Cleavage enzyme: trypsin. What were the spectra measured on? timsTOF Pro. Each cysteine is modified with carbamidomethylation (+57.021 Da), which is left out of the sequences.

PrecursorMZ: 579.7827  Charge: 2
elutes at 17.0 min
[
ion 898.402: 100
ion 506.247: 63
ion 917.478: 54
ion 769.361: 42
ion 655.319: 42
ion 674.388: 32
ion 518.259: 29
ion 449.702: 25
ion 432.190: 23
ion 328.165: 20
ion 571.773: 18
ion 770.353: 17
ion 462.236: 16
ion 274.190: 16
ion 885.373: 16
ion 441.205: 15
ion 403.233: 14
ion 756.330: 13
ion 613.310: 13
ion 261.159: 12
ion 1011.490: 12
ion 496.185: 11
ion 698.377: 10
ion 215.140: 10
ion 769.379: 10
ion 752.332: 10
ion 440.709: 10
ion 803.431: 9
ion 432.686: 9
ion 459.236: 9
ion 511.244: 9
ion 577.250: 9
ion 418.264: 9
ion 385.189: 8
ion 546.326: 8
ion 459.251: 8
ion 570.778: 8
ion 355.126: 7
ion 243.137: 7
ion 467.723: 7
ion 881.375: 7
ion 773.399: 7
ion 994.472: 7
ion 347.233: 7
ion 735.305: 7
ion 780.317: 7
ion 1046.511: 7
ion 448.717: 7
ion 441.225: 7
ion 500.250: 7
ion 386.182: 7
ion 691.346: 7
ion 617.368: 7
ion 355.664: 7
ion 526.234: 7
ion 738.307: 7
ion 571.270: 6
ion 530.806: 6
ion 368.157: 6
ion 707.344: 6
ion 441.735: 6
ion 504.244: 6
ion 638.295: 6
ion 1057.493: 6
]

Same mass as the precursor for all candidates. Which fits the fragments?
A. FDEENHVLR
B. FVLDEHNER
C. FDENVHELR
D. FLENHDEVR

Answer D: FLENHDEVR. In terms of matched b and y ions, the counts are 2 for A, 2 for B, 2 for C and 15 for D.

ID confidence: 99%
Peak labels:
* 215.140 = int LE-CO
* 243.137 = int LE
* 261.159 = b2
* 274.190 = y2
* 328.165 = y5^2
* 385.189 = y6^2
* 403.233 = y3
* 449.702 = y7^2
* 500.250 = y4-H2O
* 504.244 = b4
* 506.247 = y8^2
* 518.259 = y4
* 570.778 = p-H2O^2
* 571.270 = p-NH3^2
* 638.295 = y5-NH3
* 655.319 = y5
* 738.307 = b6-H2O
* 752.332 = y6-NH3
* 756.330 = b6
* 769.361 = y6
* 881.375 = y7-NH3
* 885.373 = b7
* 898.402 = y7
* 994.472 = y8-NH3
* 1011.490 = y8